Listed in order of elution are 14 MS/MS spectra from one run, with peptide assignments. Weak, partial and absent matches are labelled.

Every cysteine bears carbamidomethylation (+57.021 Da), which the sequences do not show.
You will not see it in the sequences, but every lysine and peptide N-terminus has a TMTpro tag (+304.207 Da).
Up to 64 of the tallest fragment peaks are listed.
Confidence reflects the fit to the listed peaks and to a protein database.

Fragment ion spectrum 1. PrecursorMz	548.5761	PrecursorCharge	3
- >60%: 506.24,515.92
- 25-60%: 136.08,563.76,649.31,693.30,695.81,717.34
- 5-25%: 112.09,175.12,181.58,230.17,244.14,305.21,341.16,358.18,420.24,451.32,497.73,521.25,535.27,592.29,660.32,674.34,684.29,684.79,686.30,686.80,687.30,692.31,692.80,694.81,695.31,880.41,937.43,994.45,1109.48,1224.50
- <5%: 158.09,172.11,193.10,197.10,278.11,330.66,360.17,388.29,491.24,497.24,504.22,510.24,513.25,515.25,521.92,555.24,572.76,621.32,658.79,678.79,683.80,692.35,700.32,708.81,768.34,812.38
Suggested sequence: DDGGYGRYNS[Phospho]R
P(correct): 99%
PTMs: phosphorylation on S10
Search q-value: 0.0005
Observed mass: 1642.706 Da
Assigned peaks: 112.09 [immonium R-NH3], 136.08 [immonium Y], 158.09 [y1-NH3], 175.12 [y1], 244.14 [y2-H3PO4], 278.11 [internal-YN], 305.21 [cleaved tag], 358.18 [y3-H3PO4], 420.24 [b1], 491.24 [internal-GRYN], 506.24 [y9-H3PO4^2], 513.25 [b7^2], 515.92 [prec-H3PO4^3], 521.25 [y4-H3PO4], 535.27 [b2], 563.76 [y10-H3PO4^2], 592.29 [b3], 621.32 [a4], 649.31 [b4], 812.38 [b5]

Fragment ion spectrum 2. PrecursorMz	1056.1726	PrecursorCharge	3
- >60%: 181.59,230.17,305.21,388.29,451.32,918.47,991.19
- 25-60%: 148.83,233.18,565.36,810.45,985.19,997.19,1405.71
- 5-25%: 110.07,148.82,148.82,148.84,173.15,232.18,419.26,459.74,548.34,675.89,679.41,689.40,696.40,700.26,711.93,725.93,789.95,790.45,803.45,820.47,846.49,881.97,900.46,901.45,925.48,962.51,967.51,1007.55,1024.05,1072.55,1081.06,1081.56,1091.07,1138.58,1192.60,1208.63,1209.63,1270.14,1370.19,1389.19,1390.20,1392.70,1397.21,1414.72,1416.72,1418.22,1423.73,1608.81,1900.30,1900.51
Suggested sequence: NNRNDKVES[Phospho]DS[Phospho]TIDNMNK
P(correct): 65%
Alternative assignments: NNRNDKVES[Phospho]DST[Phospho]IDNMNK - 35%
Observed mass: 3165.496 Da
Assigned peaks under the best match: 305.21 [cleaved tag], 419.26 [b1], 451.32 [y1], 459.74 [b5^2], 548.34 [y2-NH3], 565.36 [y2], 675.89 [b6^2], 689.40 [b3], 696.40 [y3], 789.95 [b8^2], 790.45 [b8^2 M+1], 803.45 [b4], 810.45 [y4], 881.97 [b10-H3PO4^2], 900.46 [b5-H2O], 901.45 [b5-NH3], 918.47 [b5], 925.48 [y5], 1208.63 [y8-H3PO4], 1209.63 [y8-H3PO4 M+1]

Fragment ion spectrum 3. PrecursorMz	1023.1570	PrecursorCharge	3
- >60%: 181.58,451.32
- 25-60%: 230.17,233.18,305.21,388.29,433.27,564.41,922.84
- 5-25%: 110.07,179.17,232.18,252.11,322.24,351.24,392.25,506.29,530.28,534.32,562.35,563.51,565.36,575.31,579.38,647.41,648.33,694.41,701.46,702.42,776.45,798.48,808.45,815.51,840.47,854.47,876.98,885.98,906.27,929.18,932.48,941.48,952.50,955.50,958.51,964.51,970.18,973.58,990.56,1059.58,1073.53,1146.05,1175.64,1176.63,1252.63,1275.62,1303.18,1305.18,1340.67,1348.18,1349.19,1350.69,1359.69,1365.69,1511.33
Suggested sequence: SNS[Phospho]EKSS[Phospho]QEFSDASNHIK
P(correct): 45%
Alternative assignments: SNS[Phospho]EKS[Phospho]SQEFSDASNHIK - 45%
Observed mass: 3066.449 Da
Assigned peaks under the best match: 110.07 [immonium H], 305.21 [cleaved tag], 351.24 [y3^2], 392.25 [b1], 451.32 [y1], 506.29 [b2], 564.41 [y2], 575.31 [b3-H3PO4], 701.46 [y3], 798.48 [y4-NH3], 815.51 [y4], 973.58 [y6], 1175.64 [y8]

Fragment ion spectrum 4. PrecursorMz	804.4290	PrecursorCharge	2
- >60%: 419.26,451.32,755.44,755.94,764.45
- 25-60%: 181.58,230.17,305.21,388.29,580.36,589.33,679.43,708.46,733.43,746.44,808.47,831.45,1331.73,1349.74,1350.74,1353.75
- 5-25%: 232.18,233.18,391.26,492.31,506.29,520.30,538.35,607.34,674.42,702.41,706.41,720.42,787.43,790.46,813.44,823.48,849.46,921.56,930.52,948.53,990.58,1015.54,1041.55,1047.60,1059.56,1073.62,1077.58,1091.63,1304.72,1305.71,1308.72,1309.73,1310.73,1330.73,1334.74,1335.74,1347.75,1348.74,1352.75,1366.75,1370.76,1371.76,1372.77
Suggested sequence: NTS[Phospho]IEVEK
P(correct): 99%
PTMs: phosphorylation on S3
Observed mass: 1606.843 Da
Assigned peaks: 305.21 [cleaved tag], 391.26 [a1], 419.26 [b1], 451.32 [y1], 492.31 [a2], 520.30 [b2], 580.36 [y2], 589.33 [b3-H3PO4], 679.43 [y3], 702.41 [b4-H3PO4], 755.44 [prec-H3PO4^2], 755.94 [prec-H3PO4^2 M+1], 790.46 [y4-H2O], 808.47 [y4], 831.45 [b5-H3PO4], 921.56 [y5], 930.52 [b6-H3PO4], 990.58 [y6-H3PO4], 1059.56 [b7-H3PO4], 1091.63 [y7-H3PO4]

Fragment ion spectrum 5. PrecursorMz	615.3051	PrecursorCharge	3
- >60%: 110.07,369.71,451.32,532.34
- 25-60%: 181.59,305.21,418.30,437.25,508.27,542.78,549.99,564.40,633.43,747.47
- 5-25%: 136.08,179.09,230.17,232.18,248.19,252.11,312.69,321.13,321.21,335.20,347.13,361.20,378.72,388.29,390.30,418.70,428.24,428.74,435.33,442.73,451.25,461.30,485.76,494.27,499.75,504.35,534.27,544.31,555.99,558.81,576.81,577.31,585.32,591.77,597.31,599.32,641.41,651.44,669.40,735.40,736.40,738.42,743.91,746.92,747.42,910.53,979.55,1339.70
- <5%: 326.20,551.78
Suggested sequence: LNHS[Phospho]YNS[Phospho]IK
P(correct): 99%
PTMs: phosphorylation on S4 and phosphorylation on S7
Observed mass: 1842.893 Da
Assigned peaks: 110.07 [immonium H], 136.08 [immonium Y], 252.11 [internal-NH], 305.21 [cleaved tag], 326.20 [b3-H2O^2], 335.20 [b3^2], 369.71 [b4-H3PO4^2], 390.30 [a1], 418.30 [b1], 418.70 [b4^2], 451.25 [b5-H3PO4^2], 451.32 [y1], 504.35 [a2], 508.27 [b6-H3PO4^2], 532.34 [b2], 564.40 [y2], 591.77 [b7-H3PO4^2], 633.43 [y3-H3PO4], 641.41 [a3], 669.40 [b3], 738.42 [b4-H3PO4], 747.47 [y4-H3PO4], 910.53 [y5-H3PO4]

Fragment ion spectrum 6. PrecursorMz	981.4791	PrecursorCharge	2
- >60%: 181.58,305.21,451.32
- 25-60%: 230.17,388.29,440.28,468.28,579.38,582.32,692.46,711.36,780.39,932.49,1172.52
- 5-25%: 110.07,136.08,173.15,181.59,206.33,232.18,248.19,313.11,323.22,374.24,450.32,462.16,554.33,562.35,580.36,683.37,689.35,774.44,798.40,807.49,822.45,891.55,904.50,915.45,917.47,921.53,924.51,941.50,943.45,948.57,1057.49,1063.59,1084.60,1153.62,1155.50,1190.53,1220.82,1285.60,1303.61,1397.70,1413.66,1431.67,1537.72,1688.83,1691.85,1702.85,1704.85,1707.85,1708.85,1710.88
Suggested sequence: YNES[Phospho]YNDIQK
P(correct): 99%
PTMs: phosphorylation on S4
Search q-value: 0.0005
Observed mass: 1960.944 Da
Assigned peaks: 136.08 [immonium Y], 305.21 [cleaved tag], 440.28 [a1], 451.32 [y1], 468.28 [b1], 554.33 [a2], 562.35 [y2-NH3], 579.38 [y2], 582.32 [b2], 683.37 [a3], 692.46 [y3], 711.36 [b3], 780.39 [b4-H3PO4], 807.49 [y4], 904.50 [y5-NH3], 921.53 [y5], 932.49 [prec-H3PO4^2], 943.45 [b5-H3PO4], 1057.49 [b6-H3PO4], 1084.60 [y6], 1153.62 [y7-H3PO4], 1172.52 [b7-H3PO4], 1285.60 [b8-H3PO4], 1413.66 [b9-H3PO4]

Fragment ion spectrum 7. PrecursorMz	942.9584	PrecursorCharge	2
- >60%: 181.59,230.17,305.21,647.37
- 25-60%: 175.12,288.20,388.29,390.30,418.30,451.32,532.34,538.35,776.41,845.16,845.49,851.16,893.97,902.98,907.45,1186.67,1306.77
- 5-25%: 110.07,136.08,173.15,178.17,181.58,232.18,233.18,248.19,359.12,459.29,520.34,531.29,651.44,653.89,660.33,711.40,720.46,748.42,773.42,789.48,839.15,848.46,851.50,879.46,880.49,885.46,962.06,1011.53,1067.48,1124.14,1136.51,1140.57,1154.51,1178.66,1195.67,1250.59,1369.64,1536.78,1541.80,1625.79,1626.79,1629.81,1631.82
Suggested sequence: INDEMCS[Phospho]LSK
P(correct): 98%
PTMs: phosphorylation on S7
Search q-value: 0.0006
Observed mass: 1883.902 Da
Assigned peaks: 305.21 [cleaved tag], 359.12 [internal-NDE], 390.30 [a1], 418.30 [b1], 451.32 [y1], 520.34 [y2-H2O], 532.34 [b2], 538.35 [y2], 647.37 [b3], 651.44 [y3], 720.46 [y4-H3PO4], 748.42 [a4], 776.41 [b4], 879.46 [a5], 880.49 [y5-H3PO4], 893.97 [prec-H3PO4^2], 907.45 [b5], 1011.53 [y6-H3PO4], 1067.48 [b6], 1136.51 [b7-H3PO4], 1140.57 [y7-H3PO4], 1369.64 [y9-H3PO4]

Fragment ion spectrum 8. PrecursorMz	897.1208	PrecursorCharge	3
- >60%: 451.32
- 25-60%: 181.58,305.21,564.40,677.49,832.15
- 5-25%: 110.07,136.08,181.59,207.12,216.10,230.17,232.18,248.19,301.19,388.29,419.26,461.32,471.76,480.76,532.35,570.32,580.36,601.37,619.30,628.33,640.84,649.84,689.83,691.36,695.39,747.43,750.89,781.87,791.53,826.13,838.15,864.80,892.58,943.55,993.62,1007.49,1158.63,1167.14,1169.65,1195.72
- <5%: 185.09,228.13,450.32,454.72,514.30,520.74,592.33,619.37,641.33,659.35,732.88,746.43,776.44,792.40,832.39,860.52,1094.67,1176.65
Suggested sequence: RAS[Phospho]GTS[Phospho]NLQDTTTTNLIK
P(correct): 70%
Alternative assignments: RAS[Phospho]GT[Phospho]SNLQDTTTTNLIK - 25%
Observed mass: 2688.341 Da
Assigned peaks under the best match: 301.19 [b3-H3PO4^2], 305.21 [cleaved tag], 451.32 [y1], 461.32 [b1], 520.74 [b7-H3PO4^2], 564.40 [y2], 601.37 [b3-H3PO4], 677.49 [y3], 776.44 [y11^2], 791.53 [y4], 892.58 [y5], 993.62 [y6], 1094.67 [y7], 1195.72 [y8]

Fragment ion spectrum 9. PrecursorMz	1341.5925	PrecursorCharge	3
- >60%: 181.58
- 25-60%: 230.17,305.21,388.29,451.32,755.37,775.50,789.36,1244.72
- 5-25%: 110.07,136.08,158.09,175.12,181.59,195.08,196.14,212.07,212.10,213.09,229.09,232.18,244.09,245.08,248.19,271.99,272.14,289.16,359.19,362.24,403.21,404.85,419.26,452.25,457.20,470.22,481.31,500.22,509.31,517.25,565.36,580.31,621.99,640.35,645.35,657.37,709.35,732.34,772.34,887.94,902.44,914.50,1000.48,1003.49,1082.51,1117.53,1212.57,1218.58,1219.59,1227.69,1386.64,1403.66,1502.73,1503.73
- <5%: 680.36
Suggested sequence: GFMDGS[Phospho]SKGS[Phospho]NDENYYVGQTNTIGNTNNNR
P(correct): 30%
Alternative assignments: GFMDGS[Phospho]S[Phospho]KGSNDENYYVGQTNTIGNTNNNR - 25%; GFMDGSS[Phospho]KGS[Phospho]NDENYYVGQTNTIGNTNNNR - 20%; GFMDGS[Phospho]SKGSNDENY[Phospho]YVGQTNTIGNTNNNR - 5%
Observed mass: 4021.756 Da
Assigned peaks under the best match: 136.08 [immonium Y], 158.09 [y1-NH3], 175.12 [y1], 272.14 [y2-NH3], 289.16 [y2], 305.21 [cleaved tag], 362.24 [b1], 403.21 [y3], 481.31 [a2], 500.22 [y4-NH3], 509.31 [b2], 517.25 [y4], 640.35 [b3], 732.34 [y6], 755.37 [b4], 772.34 [y7-NH3], 789.36 [y7], 902.44 [y8], 1003.49 [y9], 1117.53 [y10], 1218.58 [y11], 1219.59 [y11 M+1], 1386.64 [y13-NH3], 1403.66 [y13], 1502.73 [y14], 1503.73 [y14 M+1]

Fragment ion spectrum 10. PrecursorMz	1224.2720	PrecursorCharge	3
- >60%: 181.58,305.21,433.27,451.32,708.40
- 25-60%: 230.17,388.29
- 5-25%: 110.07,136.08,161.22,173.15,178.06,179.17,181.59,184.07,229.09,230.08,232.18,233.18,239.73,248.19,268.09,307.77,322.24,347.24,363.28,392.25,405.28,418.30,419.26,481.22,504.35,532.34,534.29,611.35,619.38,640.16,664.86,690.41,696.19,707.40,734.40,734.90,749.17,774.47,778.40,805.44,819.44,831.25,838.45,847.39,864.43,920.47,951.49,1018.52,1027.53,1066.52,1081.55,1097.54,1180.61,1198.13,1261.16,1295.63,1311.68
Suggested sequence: QVSADDKDVS[Phospho]NSSELLDLDNEPCK
P(correct): 35%
Alternative assignments: QVSADDKDVSNS[Phospho]SELLDLDNEPCK - 30%; QVSADDKDVSNSS[Phospho]ELLDLDNEPCK - 30%
Observed mass: 3669.794 Da
Assigned peaks under the best match: 305.21 [cleaved tag], 405.28 [a1], 433.27 [b1], 451.32 [y1], 504.35 [a2], 532.34 [b2], 611.35 [y2], 619.38 [b3], 690.41 [b4], 708.40 [y3], 734.40 [b8^2], 734.90 [b8^2 M+1], 778.40 [internal-DDKD], 805.44 [b5], 819.44 [y4-H2O], 920.47 [b6], 951.49 [y5], 1066.52 [y6], 1311.68 [b19-H3PO4^2]

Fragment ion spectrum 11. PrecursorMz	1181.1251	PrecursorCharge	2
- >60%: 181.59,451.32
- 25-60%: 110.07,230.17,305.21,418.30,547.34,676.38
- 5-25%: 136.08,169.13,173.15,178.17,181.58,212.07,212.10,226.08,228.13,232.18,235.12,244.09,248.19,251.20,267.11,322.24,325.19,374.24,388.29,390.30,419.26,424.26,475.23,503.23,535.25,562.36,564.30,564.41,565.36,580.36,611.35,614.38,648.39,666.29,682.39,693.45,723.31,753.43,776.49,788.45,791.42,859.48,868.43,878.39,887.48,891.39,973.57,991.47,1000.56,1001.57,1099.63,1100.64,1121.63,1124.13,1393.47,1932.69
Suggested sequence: IEEPNLVAESTT[Phospho]IEK
P(correct): 60%
Alternative assignments: IEEPNLVAES[Phospho]TTIEK - 25%; IEEPNLVAEST[Phospho]TIEK - 10%
Observed mass: 2360.236 Da
Assigned peaks under the best match: 305.21 [cleaved tag], 325.19 [internal-PNL], 390.30 [a1], 418.30 [b1], 424.26 [internal-PNLV], 451.32 [y1], 547.34 [b2], 562.36 [y2-H2O], 580.36 [y2], 648.39 [a3], 676.38 [b3], 693.45 [y3], 776.49 [y4-H3PO4], 859.48 [a5], 887.48 [b5], 1000.56 [b6], 1001.57 [b6 M+1], 1099.63 [b7], 1100.64 [b7 M+1]

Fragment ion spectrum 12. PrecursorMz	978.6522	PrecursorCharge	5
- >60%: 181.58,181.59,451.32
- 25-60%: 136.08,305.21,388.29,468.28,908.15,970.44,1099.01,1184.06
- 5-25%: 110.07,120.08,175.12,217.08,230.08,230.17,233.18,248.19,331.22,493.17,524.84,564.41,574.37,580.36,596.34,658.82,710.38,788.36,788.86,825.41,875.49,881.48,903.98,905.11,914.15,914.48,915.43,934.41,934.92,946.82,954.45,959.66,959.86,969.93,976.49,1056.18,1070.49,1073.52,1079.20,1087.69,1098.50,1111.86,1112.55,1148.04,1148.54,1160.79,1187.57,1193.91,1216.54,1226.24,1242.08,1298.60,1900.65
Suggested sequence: YQNDEFDENVS[Phospho]HKNDAVGSIAYEMEQNEINEQERR
P(correct): 90%
PTMs: phosphorylation on S11
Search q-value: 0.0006
Observed mass: 4888.225 Da
Assigned peaks: 110.07 [immonium H], 120.08 [immonium F], 136.08 [immonium Y], 175.12 [y1], 305.21 [cleaved tag], 331.22 [y2], 468.28 [b1], 596.34 [b2], 710.38 [b3], 788.36 [y12^2], 788.86 [y12^2 M+1], 825.41 [b4], 934.41 [y14^2], 934.92 [y14^2 M+1], 954.45 [b5], 969.93 [y15^2], 970.44 [y15^2 M+1], 1098.50 [y18^2], 1099.01 [y18^2 M+1], 1148.04 [b13^2], 1148.54 [b13^2 M+1], 1187.57 [y9], 1216.54 [b7], 1298.60 [y10-NH3]

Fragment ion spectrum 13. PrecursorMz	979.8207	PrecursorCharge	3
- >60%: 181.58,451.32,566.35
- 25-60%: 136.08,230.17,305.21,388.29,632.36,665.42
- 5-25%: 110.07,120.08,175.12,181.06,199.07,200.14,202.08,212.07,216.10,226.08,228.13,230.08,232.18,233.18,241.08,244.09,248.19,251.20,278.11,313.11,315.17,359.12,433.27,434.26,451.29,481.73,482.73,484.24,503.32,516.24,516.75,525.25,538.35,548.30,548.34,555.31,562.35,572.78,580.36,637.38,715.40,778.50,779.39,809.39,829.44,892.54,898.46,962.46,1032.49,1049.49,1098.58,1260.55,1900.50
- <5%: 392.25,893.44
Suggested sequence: PTEM[Oxidation]NS[Phospho]SLLDNESNLNLVDK
P(correct): 95%
Alternative assignments: PTEM[Oxidation]NSS[Phospho]LLDNESNLNLVDK - 5%
PTMs: oxidation on M4 and phosphorylation on S6
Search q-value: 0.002
Observed mass: 2936.440 Da
Assigned peaks under the best match: 305.21 [cleaved tag], 315.17 [internal-SNL], 359.12 [internal-DNE], 451.32 [y1], 503.32 [b2], 548.34 [y2-H2O], 566.35 [y2], 632.36 [b3], 665.42 [y3], 715.40 [b4-CH4SO], 778.50 [y4], 779.39 [b4], 829.44 [b5-CH4SO], 892.54 [y5], 893.44 [b5], 962.46 [b6-H3PO4], 1049.49 [b7-H3PO4], 1260.55 [b8]

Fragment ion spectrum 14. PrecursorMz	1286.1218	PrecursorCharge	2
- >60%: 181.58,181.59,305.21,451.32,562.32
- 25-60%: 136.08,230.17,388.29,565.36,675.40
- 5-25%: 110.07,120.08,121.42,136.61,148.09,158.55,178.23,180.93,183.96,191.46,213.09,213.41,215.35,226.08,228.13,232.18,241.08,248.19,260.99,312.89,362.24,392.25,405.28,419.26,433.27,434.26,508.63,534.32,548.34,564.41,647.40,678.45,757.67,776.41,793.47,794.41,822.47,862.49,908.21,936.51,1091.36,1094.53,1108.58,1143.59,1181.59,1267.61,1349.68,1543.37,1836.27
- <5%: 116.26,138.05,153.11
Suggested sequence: GAELFNEDSVNMS[Phospho]DINK
P(correct): 90%
Alternative assignments: GAELFNEDS[Phospho]VNMSDINK - 5%
PTMs: phosphorylation on S13
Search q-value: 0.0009
Observed mass: 2570.229 Da
Assigned peaks under the best match: 120.08 [immonium F], 305.21 [cleaved tag], 362.24 [b1], 405.28 [a2], 433.27 [b2], 451.32 [y1], 534.32 [a3], 548.34 [y2-NH3], 562.32 [b3], 565.36 [y2], 647.40 [a4], 675.40 [b4], 678.45 [y3], 793.47 [y4], 822.47 [b5], 862.49 [y5-H3PO4], 936.51 [b6], 1267.61 [b9]

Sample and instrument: Organism: Plasmodium falciparum 3D7. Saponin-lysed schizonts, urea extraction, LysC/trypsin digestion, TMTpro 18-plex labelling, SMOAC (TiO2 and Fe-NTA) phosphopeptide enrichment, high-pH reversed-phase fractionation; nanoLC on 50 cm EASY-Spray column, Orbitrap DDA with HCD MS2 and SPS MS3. Sample conditions: strain: 3D7; material: schizonts; treatment: compound 2 for 2 h then washout for 15 min; extract: phosphopeptides (SMOAC TiO2 and Fe-NTA), high pH reversed-phase fraction; tmt mix: PKG-GFP control, pkg T695A and pkg T695E lines (rapamycin treated), 3 biological x 2 technical replicates; fraction: 4. Proteolysis: trypsin. Mass spectrometer Orbitrap Eclipse, fragmentation HCD.